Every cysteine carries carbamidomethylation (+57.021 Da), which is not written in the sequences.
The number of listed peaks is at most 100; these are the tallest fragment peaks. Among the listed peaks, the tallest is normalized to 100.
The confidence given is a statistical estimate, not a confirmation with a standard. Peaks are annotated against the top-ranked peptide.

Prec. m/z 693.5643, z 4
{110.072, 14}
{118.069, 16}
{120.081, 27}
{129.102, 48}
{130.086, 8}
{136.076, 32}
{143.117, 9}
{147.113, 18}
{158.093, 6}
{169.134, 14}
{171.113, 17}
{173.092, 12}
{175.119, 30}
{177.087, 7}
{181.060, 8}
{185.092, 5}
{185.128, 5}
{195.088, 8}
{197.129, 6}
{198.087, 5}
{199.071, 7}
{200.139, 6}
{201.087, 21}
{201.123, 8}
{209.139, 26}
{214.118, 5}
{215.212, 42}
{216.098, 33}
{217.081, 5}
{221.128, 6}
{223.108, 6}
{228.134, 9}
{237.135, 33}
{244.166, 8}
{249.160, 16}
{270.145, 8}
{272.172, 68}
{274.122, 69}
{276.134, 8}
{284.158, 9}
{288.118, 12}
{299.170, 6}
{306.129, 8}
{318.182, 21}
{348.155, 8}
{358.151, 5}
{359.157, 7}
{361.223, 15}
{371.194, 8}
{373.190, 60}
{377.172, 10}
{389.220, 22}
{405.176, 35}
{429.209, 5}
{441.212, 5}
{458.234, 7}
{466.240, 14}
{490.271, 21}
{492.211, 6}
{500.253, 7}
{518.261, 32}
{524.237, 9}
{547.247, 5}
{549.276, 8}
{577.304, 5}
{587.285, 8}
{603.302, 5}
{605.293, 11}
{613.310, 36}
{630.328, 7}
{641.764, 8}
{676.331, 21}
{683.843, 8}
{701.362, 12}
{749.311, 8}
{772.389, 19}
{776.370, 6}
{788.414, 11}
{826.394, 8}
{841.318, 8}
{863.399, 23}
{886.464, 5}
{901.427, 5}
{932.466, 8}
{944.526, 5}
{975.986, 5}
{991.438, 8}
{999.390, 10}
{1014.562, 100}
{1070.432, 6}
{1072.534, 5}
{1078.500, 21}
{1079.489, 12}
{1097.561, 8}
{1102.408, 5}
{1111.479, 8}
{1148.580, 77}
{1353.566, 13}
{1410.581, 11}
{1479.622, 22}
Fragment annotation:
y1 +R: 175.119
y4 +GYA: 466.240
y5 +F: 613.310
y6 +Y: 776.370
y7 +S: 863.399
y10 +SGA: 1078.500
b2 +DT: 217.081
b13++: 641.764
b14 +A: 1353.566
b15 +G: 1410.581
b16++ +S: 749.311
y1-NH3: 158.093
y22-NH3++: 1079.489
b2-H2O: 199.071
b16-H2O: 1479.622
H immonium: 110.072
F immonium: 120.081
Y immonium: 136.076
Best match: DTEGHGTHTSSTAAGSPVSGASYFGYAR [0.90]
PTMs: none; Elemental formula: C117H171N35O44; Calculated mass: 2770.2219 Da; Precursor mass error: +2.2 ppm; Explained intensity: 19%; From protein: Subtilisin-like protease (LOC100823367, A0A2K2DA75); Residues: 232-259; Organism: Brachypodium distachyon; Measured neutral mass: 2770.228 Da; Residues whose order the peaks leave open: D1-T2, E3-A13, P17-V18, S19-A21, G25-A27

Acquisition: The sample was prepared from Brachypodium distachyon. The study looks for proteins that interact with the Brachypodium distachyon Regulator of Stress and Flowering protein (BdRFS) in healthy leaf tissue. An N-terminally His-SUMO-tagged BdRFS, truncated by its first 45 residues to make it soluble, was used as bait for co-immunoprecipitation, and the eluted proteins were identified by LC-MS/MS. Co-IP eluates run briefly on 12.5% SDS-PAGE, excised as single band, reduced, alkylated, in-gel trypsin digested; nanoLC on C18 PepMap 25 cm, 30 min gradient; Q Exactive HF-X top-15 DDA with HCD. Sample conditions: material: leaf; health: healthy; extract: co-immunoprecipitation eluate, in-gel trypsin digest. Protease used: trypsin. The peak lists were processed by MaxQuant, which moves fragments of known charge to their 1+ m/z.